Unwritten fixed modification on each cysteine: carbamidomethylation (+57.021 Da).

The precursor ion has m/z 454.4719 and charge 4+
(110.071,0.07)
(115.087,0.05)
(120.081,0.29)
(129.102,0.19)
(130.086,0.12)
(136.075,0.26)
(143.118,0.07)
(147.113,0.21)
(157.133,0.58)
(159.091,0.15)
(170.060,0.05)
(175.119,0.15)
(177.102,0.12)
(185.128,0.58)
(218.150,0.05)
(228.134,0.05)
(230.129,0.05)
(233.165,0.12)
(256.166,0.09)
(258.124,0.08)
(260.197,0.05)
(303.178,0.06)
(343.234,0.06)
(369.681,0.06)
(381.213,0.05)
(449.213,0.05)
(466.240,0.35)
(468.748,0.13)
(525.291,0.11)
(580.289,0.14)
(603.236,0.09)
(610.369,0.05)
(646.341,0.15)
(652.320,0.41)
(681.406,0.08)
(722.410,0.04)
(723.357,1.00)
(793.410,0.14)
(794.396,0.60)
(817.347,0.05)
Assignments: 175.119 y1, 468.748 y7^2, 525.291 y8^2, 603.236 b5, 136.075 immonium Y
Likeliest peptide: RSDEDYLYREELAR (confidence 90%)
Precursor mass error: -0.5 ppm | Matched intensity: 11% | Protein: NADPH--cytochrome P450 reductase (Por, P37040) | Residues: 568-581 | Taxon: Mus musculus
Further peaks fit a co-eluting peptide: LAAWYQR, 2+, precursor 454.24. Ions: 185.128 b2, 256.166 b3, 303.178 y2, 466.240 y3, 652.320 y4, 723.357 y5, 794.396 y6

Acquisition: Species listed for the study: Homo sapiens and Mus musculus. The sample: strain: C57BL/6; material: cerebellum; genotype: Sacs knockout; extract: whole tissue lysate (8 M urea); method: Orbitrap Exploris 480. Protease used: trypsin. Note that fragmentation was by HCD.